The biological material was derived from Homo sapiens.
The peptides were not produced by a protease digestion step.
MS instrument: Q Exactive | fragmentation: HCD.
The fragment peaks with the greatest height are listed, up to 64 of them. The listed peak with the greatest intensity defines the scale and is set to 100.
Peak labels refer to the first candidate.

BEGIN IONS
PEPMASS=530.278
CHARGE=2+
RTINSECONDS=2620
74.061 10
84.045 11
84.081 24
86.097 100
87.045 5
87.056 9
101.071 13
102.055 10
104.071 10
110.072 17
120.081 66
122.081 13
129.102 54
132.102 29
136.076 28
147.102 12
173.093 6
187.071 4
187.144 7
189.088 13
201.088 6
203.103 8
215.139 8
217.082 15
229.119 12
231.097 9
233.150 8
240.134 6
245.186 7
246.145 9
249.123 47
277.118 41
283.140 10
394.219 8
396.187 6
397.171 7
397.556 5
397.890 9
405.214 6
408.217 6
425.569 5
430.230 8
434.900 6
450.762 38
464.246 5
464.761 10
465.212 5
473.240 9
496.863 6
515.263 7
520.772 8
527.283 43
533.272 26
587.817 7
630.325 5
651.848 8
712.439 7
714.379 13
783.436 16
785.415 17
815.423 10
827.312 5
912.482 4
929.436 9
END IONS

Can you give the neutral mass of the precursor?
Subtract 1.00728 from the m/z and multiply the result by 2: 1058.541 Da.

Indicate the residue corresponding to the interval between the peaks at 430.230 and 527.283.
Observed 97.053, residue mass 97.053, matched to proline (P).

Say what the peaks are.
132.102 is y1, 246.145 is y2, 430.230 is y4, 527.283 is y5, 783.436 is y7, 912.482 is y8, 277.118 is b2, 405.214 is b3, 533.272 is b4, 630.325 is b5, 229.119 is y2-NH3, 515.263 is b4-H2O, 249.123 is a2, 396.187 is int. PPSN, 84.045 is immonium E-H2O, 84.081 is immonium K-NH3, 86.097 is immonium L/I, 87.056 is immonium N, 101.071 is immonium Q, 102.055 is immonium E, 120.081 is immonium F

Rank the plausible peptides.
- FEKQPPSNL - 99%

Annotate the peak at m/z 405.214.
m/z 405.214 represents b3, namely the first 3 residues (FEK), charge 1+.